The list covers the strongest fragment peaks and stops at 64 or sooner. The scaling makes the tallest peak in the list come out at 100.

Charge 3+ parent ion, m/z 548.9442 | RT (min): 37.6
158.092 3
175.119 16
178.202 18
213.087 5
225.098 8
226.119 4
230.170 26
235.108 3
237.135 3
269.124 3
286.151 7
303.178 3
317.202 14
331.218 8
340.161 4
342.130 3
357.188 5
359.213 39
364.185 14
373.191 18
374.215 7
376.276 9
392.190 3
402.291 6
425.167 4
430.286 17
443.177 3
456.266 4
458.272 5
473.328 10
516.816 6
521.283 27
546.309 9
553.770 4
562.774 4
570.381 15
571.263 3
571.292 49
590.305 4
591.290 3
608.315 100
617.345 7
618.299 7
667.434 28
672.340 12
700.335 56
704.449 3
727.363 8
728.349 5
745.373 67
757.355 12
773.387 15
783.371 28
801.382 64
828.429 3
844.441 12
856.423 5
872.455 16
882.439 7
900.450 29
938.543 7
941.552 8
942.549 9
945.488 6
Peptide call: (tmt)-EPDETVHSFAQR
Confidence in the match: 0.99
PTMs: a TMT 6/10/11-plex tag on the N-terminus; Monoisotopic mass: 1643.8106 Da; Matched intensity: 76%; Backbone bonds with an ion: 11 of 11; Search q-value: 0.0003; Protein match: Protoporphyrinogen oxidase (Ppox, P51175); Protein positions: 141-152; Organism: Mus musculus; Order not shown by the fragments: none
Ions assigned:
158.092 3 y1-NH3
175.119 16 y1
178.202 18 unassigned
213.087 5 int(PD)
225.098 8 int(HS)
226.119 4 unassigned
230.170 26 tag ion
235.108 3 int(SF)
237.135 3 int(VH)
269.124 3 unassigned
286.151 7 y2-NH3
303.178 3 y2
317.202 14 unassigned
331.218 8 a1
340.161 4 unassigned
342.130 3 int(PDE)
357.188 5 y3-NH3
359.213 39 b1
364.185 14 y6-H2O^2+
373.191 18 y6^2+
374.215 7 y3
376.276 9 unassigned
392.190 3 unassigned
402.291 6 unassigned
425.167 4 unassigned
430.286 17 unassigned
443.177 3 int(PDET)
456.266 4 b2
458.272 5 unassigned
473.328 10 unassigned
516.816 6 unassigned
521.283 27 y4
546.309 9 unassigned
553.770 4 b8-H2O^2+
562.774 4 b8^2+
570.381 15 unassigned
571.263 3 unassigned
571.292 49 b3
590.305 4 y5-H2O
591.290 3 y5-NH3
608.315 100 y5
617.345 7 unassigned
618.299 7 unassigned
667.434 28 unassigned
672.340 12 a4
700.335 56 b4
704.449 3 unassigned
727.363 8 y6-H2O
728.349 5 y6-NH3
745.373 67 y6
757.355 12 unassigned
773.387 15 a5
783.371 28 b5-H2O
801.382 64 b5
828.429 3 unassigned
844.441 12 y7
856.423 5 unassigned
872.455 16 a6
882.439 7 b6-H2O
900.450 29 b6
938.543 7 unassigned
941.552 8 unassigned
942.549 9 unassigned
945.488 6 y8

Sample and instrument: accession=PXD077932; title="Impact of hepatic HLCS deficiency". Species sampled: Mus musculus. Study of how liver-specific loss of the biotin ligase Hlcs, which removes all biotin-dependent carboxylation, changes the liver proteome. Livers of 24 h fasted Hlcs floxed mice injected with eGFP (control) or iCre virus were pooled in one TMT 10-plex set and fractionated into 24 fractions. The sample: run type: fraction series; material: liver; genotype: Hlcs floxed; time: 24 h fasted; tmt mix: eGFP-injected control and iCre-injected Hlcs liver knockout; fraction: 8. Proteolytic enzyme: trypsin. Setup: Orbitrap Fusion Lumos, HCD.